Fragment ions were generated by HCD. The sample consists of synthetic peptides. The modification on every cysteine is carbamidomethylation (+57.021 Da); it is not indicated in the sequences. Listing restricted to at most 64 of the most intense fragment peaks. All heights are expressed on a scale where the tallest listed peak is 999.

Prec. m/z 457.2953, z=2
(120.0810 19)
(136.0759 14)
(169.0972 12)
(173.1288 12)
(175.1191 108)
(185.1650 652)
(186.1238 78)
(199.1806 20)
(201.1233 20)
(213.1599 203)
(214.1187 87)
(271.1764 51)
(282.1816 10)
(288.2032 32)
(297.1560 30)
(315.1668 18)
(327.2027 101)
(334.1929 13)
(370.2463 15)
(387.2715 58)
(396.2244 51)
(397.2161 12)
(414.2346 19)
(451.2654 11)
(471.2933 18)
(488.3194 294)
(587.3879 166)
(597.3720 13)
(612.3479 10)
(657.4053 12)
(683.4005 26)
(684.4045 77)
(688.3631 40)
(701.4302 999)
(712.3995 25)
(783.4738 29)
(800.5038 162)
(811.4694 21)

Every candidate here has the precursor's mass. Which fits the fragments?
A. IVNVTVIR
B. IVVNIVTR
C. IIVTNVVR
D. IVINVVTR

IVNVTVIR, option A. Series b and y, matched ions: 9 for A, 5 for B, 2 for C and 4 for D.

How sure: 99%
Fragment assignments:
  701.4302 y6+
  185.1650 a2+
  488.3194 y4+
  213.1599 b2+
  587.3879 y5+
  800.5038 y7+
  175.1191 y1+
  327.2027 b3+
  214.1187 internal VN
  186.1238 internal VN-CO
  684.4045 y6-NH3+
  387.2715 y3+
  271.1764 y2-NH3+
  288.2032 y2+
  297.1560 internal NVT-H2O
  783.4738 y7-NH3+
  201.1233 internal VT
  414.2346 internal VNVT
  315.1668 internal NVT
  471.2933 y4-NH3+
  370.2463 y3-NH3+
  173.1288 internal VT-CO